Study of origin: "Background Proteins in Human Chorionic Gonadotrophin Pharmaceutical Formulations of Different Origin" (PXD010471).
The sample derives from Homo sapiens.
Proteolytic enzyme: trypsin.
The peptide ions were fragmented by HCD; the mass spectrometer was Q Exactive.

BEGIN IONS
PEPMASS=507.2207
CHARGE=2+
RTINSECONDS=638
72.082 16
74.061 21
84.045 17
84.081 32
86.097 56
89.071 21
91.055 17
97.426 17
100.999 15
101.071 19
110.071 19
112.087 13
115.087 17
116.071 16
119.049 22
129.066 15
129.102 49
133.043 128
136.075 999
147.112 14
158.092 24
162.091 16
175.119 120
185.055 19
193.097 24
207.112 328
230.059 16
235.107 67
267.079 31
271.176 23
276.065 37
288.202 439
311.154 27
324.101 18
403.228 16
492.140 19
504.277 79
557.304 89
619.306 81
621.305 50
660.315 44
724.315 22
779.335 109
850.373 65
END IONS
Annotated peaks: {"74.061": "imm. T", "86.097": "imm. L/I", "112.087": "imm. R-NH3", "133.043": "imm. C(cam)", "136.075": "imm. Y", "158.092": "y1-NH3", "175.119": "y1", "207.112": "a2", "235.107": "b2", "271.176": "y2-NH3", "276.065": "int(C(+57.02)D)", "288.202": "y2", "403.228": "y3", "492.140": "int(C(+57.02)DTD)", "504.277": "y4", "619.306": "y5", "779.335": "y6", "850.373": "y7"}
Candidate: YAC(+57.02)DTDLR
Posterior probability: 99%
Modified residues: carbamidomethylation on C3 | Elemental formula: C41H64N12O16S | Theoretical neutral mass: 1012.4284 Da | Matched intensity: 80% | Bonds covered: 7 of 7 | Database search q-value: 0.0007 | Protein match: Uromodulin (UMOD, P07911) | Taxon: Homo sapiens | Peptide ends: one end was not made by the enzyme